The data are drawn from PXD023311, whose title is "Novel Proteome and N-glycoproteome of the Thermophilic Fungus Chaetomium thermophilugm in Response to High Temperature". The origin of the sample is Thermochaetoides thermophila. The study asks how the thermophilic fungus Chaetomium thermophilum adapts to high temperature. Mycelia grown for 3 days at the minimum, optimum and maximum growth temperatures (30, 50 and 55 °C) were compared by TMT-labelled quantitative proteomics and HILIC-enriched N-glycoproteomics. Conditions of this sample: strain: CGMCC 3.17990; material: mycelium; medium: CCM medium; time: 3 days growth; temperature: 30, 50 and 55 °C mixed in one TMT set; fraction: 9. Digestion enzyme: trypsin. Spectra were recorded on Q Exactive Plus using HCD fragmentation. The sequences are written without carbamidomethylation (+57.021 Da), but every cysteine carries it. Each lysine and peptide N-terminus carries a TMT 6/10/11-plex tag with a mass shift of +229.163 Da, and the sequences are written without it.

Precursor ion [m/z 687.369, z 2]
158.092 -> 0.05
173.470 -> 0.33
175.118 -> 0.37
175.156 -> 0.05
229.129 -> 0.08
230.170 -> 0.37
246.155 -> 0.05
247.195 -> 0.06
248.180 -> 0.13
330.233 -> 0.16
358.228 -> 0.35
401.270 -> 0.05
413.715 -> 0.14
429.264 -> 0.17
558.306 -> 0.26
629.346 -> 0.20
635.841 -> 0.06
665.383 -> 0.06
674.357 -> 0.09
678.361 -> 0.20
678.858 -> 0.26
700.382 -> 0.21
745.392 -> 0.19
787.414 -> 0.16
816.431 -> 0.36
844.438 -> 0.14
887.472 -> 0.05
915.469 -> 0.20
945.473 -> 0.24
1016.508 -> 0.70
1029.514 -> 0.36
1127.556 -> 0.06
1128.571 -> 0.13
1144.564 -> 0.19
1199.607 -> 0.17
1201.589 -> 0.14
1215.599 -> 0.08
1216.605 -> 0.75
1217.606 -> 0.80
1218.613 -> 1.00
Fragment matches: y1-NH3 at 158.092; y1 at 175.118; y2-NH3 at 229.129; intact tag at 230.170; y2 at 246.155; a1 at 330.233; b1 at 358.228; a2 at 401.270; b2 at 429.264; b3 at 558.306; b4 at 629.346; y7 at 674.357; p-H2O²⁺ at 678.361; p-NH3²⁺ at 678.858; b5 at 700.382; y8 at 745.392; b6 at 787.414; y9 at 816.431; b7 at 844.438; a8 at 887.472; b8 at 915.469; y10 at 945.473; y11 at 1016.508; b9 at 1029.514; b10 at 1128.571; b11 at 1199.607
Possible identities: {"QAEAASGANVAR": "99%"}
Modifications: only the fixed ones
Elemental formula: C53[13C]4H97N18[15N]O20
Calculated monoisotopic mass: 1372.7262 Da
Cleavages seen: 11 of 11
Organism: Chaetomium thermophilum